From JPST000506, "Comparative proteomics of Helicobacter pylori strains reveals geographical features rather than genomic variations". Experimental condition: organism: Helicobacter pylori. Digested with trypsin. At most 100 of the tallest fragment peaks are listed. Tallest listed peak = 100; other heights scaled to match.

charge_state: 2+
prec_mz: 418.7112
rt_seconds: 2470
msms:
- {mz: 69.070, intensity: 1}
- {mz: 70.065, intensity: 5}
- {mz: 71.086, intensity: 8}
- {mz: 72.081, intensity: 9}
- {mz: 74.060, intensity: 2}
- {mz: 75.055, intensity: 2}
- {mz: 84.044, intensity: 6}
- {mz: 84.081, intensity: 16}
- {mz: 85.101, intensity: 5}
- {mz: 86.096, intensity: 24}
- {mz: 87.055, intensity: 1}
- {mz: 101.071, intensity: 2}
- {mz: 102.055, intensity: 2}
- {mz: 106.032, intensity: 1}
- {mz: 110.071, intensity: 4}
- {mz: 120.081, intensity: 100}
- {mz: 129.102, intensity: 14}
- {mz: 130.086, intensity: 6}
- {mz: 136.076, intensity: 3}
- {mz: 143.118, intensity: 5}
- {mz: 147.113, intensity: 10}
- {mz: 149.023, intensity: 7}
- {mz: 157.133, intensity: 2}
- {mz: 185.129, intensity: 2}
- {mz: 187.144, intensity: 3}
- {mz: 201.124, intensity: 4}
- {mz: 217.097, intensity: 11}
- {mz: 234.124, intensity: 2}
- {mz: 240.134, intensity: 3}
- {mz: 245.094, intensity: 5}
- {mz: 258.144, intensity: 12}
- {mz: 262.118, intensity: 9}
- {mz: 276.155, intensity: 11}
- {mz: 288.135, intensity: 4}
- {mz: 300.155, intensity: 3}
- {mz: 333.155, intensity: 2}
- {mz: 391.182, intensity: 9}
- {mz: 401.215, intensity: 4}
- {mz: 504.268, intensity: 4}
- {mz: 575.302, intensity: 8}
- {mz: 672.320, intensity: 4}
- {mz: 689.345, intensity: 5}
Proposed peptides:
1) FNALDEK (0.65)
2) FNAIDEK (0.35)
Fragment matches under the best match: 120.08 Imm-F; 86.10 Imm-L/I; 84.08 Imm-K-NH3; 129.10 y(1)-H2O; 258.14 y(2)-H2O; 276.16 y(2); 147.11 y(1); 262.12 b(2); 391.18 y(3); 575.30 y(5); 130.09 y(1)-NH3; 84.04 Imm-E-H2O; 245.09 b(2)-NH3; 689.35 y(6); 504.27 y(4); 672.32 y(6)-NH3; 300.16 internal ALD; 157.13 internal AL-CO; 234.12 a(2); 185.13 internal AL; 333.16 b(3); 102.06 Imm-E; 87.06 Imm-N